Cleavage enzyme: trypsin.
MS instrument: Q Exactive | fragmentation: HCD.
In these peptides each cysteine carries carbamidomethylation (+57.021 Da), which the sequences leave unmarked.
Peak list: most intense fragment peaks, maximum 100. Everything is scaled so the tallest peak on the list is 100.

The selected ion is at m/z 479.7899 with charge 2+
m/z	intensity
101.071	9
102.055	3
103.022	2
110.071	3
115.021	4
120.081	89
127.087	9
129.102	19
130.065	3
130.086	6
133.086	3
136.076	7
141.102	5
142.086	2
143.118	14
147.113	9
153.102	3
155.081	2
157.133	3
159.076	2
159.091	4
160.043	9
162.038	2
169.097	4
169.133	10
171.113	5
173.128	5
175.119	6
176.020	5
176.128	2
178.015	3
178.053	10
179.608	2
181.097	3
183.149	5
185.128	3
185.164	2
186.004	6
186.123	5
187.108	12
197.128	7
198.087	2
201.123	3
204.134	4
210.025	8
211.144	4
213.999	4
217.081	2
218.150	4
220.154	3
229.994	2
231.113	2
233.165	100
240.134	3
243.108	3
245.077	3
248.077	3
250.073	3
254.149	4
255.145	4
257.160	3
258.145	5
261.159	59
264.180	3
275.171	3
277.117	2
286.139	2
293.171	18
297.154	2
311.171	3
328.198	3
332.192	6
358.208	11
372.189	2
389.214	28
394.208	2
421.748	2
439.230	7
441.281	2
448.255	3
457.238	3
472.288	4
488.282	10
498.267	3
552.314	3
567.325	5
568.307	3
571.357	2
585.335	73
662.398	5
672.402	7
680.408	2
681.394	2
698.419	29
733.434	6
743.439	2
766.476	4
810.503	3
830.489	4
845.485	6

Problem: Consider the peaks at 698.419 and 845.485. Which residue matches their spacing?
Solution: A difference of 147.066 is observed; it matches phenylalanine (F), residue mass 147.068.

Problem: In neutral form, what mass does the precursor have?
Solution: From (m/z − 1.00728) × 2 we get 957.565 Da.

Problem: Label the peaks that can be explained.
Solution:
- 101.071: imm(Q)
- 120.081: imm(F)
- 129.102: y1-H2O
- 130.086: y1-NH3
- 147.113: y1
- 169.133: int. PV-CO
- 183.149: int. LP-CO
- 197.128: int. PV
- 211.144: int. LP
- 233.165: a2
- 243.108: int. GGQ
- 254.149: int. PVG
- 257.160: y2-H2O
- 258.145: y2-NH3
- 261.159: b2
- 275.171: y2
- 293.171: y6²⁺
- 311.171: int. PVGG
- 332.192: y3
- 372.189: y4-NH3
- 389.214: y4
- 439.230: int. PVGGQ
- 488.282: y5
- 568.307: y6-NH3
- 585.335: y6
- 681.394: y7-NH3
- 698.419: y7
- 845.485: y8

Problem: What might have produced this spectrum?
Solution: LFLPVGGQK
Assignment confidence: confident
Other possibilities: n/a

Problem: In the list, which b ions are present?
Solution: b2.

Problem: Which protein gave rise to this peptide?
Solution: DUF667 domain-containing protein (A0A1I8GGG5), residues 882 to 890; number of other genes with the same peptide: 5.

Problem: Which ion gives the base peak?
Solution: Ion: a2. m/z: 233.165. Corresponds to the first 2 residues (LF), charge 1+, minus CO.